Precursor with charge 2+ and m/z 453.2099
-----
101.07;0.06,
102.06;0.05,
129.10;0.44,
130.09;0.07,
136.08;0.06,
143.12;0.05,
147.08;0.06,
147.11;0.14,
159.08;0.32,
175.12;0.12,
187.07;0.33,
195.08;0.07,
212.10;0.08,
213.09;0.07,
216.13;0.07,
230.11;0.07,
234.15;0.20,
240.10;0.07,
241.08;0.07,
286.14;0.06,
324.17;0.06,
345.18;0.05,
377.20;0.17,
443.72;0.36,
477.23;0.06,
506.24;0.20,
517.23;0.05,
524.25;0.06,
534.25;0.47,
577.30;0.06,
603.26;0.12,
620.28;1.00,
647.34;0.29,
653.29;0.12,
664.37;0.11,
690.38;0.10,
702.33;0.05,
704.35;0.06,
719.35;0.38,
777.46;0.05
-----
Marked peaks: 175.12 [y1+ +R]; 377.20 [y3+ +AM]; 506.24 [y4+ +E]; 620.28 [y5+ +N]; 719.35 [y6+ +V]; 187.07 [b2+ +DA]; 286.14 [b3+ +V]; 603.26 [y5-NH3+]; 702.33 [y6-NH3+]; 159.08 [a2+]; 102.06 [E immonium]
Sequence: DAVNEAMR, probability 0.90
Elemental formula: C35H60N12O14S
Calculated mass: 904.4073 Da
Precursor error: -2.2 ppm
Matched intensity: 45%
Bond coverage: 5 of 7
Organism: Methanococcus maripaludis
Precursor neutral mass: 904.405 Da
Order taken from the database: D1-A2, A6-M7

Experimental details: Species in the dataset: Nitratidesulfovibrio vulgaris str. Hildenborough and Methanococcus maripaludis S2. Experimental condition: treatment: monoculture; material: whole cells; medium: CCMA medium, anaerobic, 37 °C; time: stationary phase. Enzyme used for proteolysis: trypsin. Spectra were acquired by HCD fragmentation; the instrument was Orbitrap Exploris 480.